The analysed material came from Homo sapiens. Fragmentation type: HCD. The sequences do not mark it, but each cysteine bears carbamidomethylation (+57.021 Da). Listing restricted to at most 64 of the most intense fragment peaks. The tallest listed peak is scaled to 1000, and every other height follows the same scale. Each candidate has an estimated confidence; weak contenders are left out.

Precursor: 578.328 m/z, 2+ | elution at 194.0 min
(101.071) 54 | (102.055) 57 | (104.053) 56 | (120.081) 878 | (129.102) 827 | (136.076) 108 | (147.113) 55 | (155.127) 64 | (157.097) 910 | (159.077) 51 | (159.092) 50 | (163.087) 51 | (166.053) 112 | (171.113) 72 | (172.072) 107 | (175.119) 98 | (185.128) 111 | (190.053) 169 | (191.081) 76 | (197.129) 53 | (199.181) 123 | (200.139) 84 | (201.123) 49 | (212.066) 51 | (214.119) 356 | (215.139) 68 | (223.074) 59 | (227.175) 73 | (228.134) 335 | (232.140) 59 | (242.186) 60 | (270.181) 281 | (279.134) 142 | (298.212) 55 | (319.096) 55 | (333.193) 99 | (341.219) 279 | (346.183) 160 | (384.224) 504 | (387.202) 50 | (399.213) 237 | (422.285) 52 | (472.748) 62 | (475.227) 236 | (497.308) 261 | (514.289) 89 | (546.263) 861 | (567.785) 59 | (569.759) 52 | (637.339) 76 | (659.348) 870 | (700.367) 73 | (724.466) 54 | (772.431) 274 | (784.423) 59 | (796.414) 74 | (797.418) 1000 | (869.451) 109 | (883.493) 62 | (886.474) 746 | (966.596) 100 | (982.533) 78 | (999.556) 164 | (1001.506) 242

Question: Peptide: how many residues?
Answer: 10 residues in total.

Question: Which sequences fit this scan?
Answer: (carb)-LINLLAENGR
ID confidence: very strong, 99%

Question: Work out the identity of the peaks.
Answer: 175.119: y1; 232.140: y2; 346.183: y3; 475.227: y4; 546.263: y5; 659.348: y6; 772.431: y7; 886.474: y8; 999.556: y9; 157.097: b1; 270.181: b2; 384.224: b3; 497.308: b4; 869.451: y8-NH3; 982.533: y9-NH3; 129.102: a1; 242.186: a2; 172.072: internal-NG; 185.128: internal-LA; 199.181: internal-LL-CO; 200.139: internal-IN-CO; 227.175: internal-LL; 228.134: internal-IN; 298.212: internal-LLA; 341.219: internal-INL; 102.055: immonium E

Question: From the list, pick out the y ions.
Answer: y1, y2, y3, y4, y5, y6, y7, y8 and y9.